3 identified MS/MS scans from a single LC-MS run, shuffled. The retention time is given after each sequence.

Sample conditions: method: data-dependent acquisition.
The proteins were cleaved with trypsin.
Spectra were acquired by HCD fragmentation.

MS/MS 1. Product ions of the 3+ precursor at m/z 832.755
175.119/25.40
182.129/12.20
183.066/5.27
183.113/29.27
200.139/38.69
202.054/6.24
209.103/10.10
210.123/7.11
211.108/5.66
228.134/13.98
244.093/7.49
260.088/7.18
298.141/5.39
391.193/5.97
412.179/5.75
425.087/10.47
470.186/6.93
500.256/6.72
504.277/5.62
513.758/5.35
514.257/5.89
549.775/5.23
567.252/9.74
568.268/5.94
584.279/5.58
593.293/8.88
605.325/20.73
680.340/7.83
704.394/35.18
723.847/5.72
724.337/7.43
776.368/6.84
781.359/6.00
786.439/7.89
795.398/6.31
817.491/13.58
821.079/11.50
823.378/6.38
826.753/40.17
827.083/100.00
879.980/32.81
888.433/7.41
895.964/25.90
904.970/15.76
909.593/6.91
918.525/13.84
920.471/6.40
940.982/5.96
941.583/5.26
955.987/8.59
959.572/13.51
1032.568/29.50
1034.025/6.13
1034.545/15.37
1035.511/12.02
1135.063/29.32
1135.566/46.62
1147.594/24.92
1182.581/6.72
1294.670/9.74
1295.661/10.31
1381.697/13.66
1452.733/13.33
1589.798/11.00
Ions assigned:
175.119	y1 +R
391.193	y3 +TD
504.277	y4 +I
605.325	y5 +T
704.394	y6 +V
918.525	y8 +TI
1032.568	y9 +N
1147.594	y10 +N(+0.98)
1294.670	y11 +F
1381.697	y12 +S
1452.733	y13 +A
1589.798	y14 +H
795.398	y14 2+
920.471	y16 2+ +HI
955.987	y17 2+ +A
1034.025	y19 2+ +GV
1135.063	y21 2+ +SD
228.134	b2 +QV
210.123	b2-H2O
211.108	b2-NH3
298.141	b3-NH3
412.179	b4-H2O
470.186	b5-NH3
568.268	b6-H2O
776.368	b8-H2O
513.758	b10-H2O 2+
549.775	b11-NH3 2+
723.847	b14-H2O 2+
724.337	b14-NH3 2+
781.359	b15-NH3 2+
200.139	a2
826.753	parent-H2O 3+
827.083	parent-NH3 3+
209.103	AH internal
260.088	SDG internal
514.257	b10-H2O 2+ isotope
1135.566	y21 2+ isotope
Call: QVSDGVAHIHASFN(+0.98)NTIVTITDR, 95%
RT: 38.7 min

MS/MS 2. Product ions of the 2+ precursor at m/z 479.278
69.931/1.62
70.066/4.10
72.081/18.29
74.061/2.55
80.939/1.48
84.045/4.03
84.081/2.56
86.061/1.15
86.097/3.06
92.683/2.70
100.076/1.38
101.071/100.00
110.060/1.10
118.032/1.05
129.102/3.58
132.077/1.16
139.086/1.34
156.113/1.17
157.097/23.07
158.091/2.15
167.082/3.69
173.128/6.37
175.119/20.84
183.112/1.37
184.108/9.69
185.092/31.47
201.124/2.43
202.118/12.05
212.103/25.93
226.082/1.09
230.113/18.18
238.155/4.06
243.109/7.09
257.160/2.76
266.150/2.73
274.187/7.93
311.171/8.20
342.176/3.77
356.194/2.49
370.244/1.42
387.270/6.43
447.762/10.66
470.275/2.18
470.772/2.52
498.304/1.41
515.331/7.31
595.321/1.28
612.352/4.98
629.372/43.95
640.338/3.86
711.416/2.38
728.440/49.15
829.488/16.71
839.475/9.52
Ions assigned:
175.119	y1 +R
274.187	y2 +V
387.270	y3 +L
515.331	y4 +Q
629.372	y5 +N
728.440	y6 +V
829.488	y7 +T
230.113	b2 +(+57.02)-AT
158.091	y1-NH3
257.160	y2-NH3
370.244	y3-NH3
498.304	y4-NH3
612.352	y5-NH3
711.416	y6-NH3
212.103	b2-H2O
311.171	b3-H2O
101.071	a1
202.118	a2
470.275	parent-H2O 2+
173.128	TV-CO internal
183.112	TV-H2O internal
201.124	TV internal
243.109	NQ internal
342.176	VNQ internal
356.194	NQL internal
72.081	immonium V
74.061	immonium T
84.045	immonium Q-NH3
86.097	immonium L/I
470.772	parent-H2O 2+ isotope
Call: (+57.02)-ATVNQLVR, 85%
RT: 19.8 min

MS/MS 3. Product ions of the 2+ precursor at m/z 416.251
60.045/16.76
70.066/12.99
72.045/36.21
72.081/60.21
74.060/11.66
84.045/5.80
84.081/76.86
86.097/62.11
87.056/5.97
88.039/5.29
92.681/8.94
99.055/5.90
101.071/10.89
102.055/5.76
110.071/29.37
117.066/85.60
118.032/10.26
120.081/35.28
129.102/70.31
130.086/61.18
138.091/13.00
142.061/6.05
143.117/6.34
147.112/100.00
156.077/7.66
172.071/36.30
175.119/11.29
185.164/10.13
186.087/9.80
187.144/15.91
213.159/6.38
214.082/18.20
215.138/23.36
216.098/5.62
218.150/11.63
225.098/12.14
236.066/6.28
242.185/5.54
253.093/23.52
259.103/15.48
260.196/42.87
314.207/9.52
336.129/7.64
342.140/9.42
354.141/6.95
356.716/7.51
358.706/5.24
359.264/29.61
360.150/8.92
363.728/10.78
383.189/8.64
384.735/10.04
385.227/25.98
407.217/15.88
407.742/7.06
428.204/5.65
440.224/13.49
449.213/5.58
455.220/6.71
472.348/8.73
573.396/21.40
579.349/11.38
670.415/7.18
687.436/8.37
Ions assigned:
147.112	y1 +K
260.196	y2 +L
359.264	y3 +V
472.348	y4 +I
573.396	y5 +T
687.436	y6 +N
259.103	b2 +(+57.02)-SN
360.150	b3 +T
129.102	y1-H2O
130.086	y1-NH3
242.185	y2-H2O
670.415	y6-NH3
342.140	b3-H2O
455.220	b4-H2O
117.066	a1
185.164	IV-CO internal
187.144	TI-CO internal
213.159	IV internal
215.138	TI internal
216.098	NT internal
314.207	TIV internal
60.045	immonium S
72.081	immonium V
74.060	immonium T
84.081	immonium K-NH3
86.097	immonium L/I
87.056	immonium N
Call: (+57.02)-SNTIVLK, 85%
RT: 18.6 min